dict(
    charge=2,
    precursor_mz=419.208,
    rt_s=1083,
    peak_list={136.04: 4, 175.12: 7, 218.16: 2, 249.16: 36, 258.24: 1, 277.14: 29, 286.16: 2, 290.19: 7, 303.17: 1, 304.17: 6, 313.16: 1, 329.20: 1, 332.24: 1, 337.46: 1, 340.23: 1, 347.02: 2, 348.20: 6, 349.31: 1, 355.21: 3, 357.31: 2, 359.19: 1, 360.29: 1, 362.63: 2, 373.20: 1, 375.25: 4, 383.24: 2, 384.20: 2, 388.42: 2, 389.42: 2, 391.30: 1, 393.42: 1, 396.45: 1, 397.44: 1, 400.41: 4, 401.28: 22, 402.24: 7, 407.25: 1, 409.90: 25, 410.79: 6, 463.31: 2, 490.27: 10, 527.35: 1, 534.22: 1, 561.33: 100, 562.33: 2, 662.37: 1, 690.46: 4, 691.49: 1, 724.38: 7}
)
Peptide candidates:
  LYADAER (confidence 99%)
Share of listed intensity explained: 71%
Backbone bonds with an ion: 6 of 6
Neutral mass: 836.401 Da
Stretches of unproven order: none
Assigned peaks: 175.12 y(1) +R | 304.17 y(2) +E | 375.25 y(3) +A | 490.27 y(4) +D | 561.33 y(5) +A | 724.38 y(6) +Y | 277.14 b(2) +LY | 348.20 b(3) +A | 249.16 a(2) | 409.90 parent-H2O^2+ | 136.04 imm. Y | 562.33 y(5) M+1

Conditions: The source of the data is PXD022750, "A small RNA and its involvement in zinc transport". The sample was obtained from Haloferax volcanii. Sample details: strain: H66; genotype: wild type; material: cells; extract: cytosolic fraction; medium: Hv-Ca medium with uracil; time: exponential phase (OD650 0.6-0.74). Proteolysis: trypsin. How were the spectra acquired? On LTQ Orbitrap Velos, using CID. The fragment scans are low resolution (about ±0.5 m/z).